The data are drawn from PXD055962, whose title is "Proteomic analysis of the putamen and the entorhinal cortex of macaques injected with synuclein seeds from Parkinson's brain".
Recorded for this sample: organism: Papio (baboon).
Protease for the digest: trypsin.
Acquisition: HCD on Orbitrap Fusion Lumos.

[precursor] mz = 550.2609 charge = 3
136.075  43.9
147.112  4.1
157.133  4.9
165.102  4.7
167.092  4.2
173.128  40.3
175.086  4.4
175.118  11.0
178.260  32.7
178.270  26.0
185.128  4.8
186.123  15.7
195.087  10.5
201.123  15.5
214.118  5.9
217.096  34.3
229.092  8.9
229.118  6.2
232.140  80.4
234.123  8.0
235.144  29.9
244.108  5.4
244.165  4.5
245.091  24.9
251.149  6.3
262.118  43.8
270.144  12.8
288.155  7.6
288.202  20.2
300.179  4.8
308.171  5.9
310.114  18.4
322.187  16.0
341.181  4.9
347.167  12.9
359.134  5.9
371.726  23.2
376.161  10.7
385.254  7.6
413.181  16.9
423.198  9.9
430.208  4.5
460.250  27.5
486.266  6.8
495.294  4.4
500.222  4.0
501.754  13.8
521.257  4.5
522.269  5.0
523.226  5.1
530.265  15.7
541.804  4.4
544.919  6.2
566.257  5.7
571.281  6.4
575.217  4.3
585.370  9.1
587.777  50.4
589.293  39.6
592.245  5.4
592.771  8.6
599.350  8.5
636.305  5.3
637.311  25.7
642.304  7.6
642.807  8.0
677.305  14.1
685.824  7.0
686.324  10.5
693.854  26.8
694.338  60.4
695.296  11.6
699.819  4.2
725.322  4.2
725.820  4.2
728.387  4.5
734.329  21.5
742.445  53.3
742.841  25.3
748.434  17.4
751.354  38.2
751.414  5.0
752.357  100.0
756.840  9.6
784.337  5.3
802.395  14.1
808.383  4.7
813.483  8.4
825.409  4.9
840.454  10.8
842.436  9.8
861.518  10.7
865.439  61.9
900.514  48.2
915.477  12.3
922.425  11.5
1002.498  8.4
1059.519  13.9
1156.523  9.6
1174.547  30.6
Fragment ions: 175.12 (y1 +R), 232.14 (y2 +G), 347.17 (y3 +D), 460.25 (y4 +L), 589.29 (y5 +E), 752.36 (y6 +Y), 865.44 (y7 +L), 1002.50 (y8 +H), 501.75 (y8++), 1059.52 (y9 +G), 530.27 (y9++), 1174.55 (y10 +D), 587.78 (y10++), 637.31 (y11++ +V), 694.34 (y12++ +N), 751.35 (y13++ +N), 262.12 (b2 +FN), 376.16 (b3 +N), 784.34 (b7), 571.28 (y5-H2O), 521.26 (y9-H2O++), 685.82 (y12-NH3++), 742.84 (y13-NH3++), 244.11 (b2-H2O), 245.09 (b2-NH3), 359.13 (b3-NH3), 642.81 (b11-H2O++), 234.12 (a2), 167.09 (internal-GH-CO), 186.12 (internal-NV-CO), 195.09 (internal-GH), 201.12 (internal-LD-CO), 214.12 (internal-NV), 229.09 (internal-NN), 229.12 (internal-LD), 251.15 (internal-HL), 308.17 (internal-GHL), 310.11 (internal-DGH), 423.20 (internal-DGHL), 136.08 (imm. Y), 686.32 (y12-NH3++ isotope)
Likeliest peptide: FNNVDGHLYELDGR
Confidence: 0.99
Next best: none
Modified residues: none; Formula: C72H105N21O24; Calculated mass: 1647.7641 Da; Precursor mass error: -2.0 ppm; Share of listed intensity explained: 56%; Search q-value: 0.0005; Source protein: Ubiquitin carboxyl-terminal hydrolase (UCHL1, A0A096MWM7)